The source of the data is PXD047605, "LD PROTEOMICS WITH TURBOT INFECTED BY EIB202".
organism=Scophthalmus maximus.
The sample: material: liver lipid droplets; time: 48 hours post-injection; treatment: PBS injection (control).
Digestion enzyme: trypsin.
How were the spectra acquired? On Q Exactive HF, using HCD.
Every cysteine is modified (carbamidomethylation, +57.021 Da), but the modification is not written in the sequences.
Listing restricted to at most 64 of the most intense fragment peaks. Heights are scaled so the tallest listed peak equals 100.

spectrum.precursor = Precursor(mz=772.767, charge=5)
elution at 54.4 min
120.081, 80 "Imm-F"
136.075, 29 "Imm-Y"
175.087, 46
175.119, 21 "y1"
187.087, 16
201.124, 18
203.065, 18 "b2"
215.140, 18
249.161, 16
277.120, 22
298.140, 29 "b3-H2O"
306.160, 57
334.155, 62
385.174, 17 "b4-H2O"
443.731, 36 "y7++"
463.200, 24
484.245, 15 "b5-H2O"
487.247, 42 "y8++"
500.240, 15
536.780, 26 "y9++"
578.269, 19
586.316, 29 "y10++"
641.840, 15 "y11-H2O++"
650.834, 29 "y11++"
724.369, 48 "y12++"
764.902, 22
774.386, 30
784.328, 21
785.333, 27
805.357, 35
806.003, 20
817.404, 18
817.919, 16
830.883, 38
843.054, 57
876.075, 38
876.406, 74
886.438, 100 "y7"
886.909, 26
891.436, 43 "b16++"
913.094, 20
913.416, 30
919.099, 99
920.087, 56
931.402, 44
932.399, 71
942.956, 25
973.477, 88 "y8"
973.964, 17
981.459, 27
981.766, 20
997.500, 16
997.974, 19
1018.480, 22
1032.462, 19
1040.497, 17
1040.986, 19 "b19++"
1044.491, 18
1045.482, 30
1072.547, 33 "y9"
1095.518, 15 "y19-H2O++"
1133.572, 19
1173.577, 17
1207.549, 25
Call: DSISVFPHISHTVTMEPDSM[Oxidation]GQFEVVSPTVNHYR
Assignment confidence: very likely
Modifications: oxidation on M20; Chemical formula: C169H255N45O55S2; Calculated monoisotopic mass: 3858.7982 Da; Explained intensity: 35%; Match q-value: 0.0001; Stretches of unproven order: D1-S2, I3-E16, P17-S19, M20-Q22, P28-Y33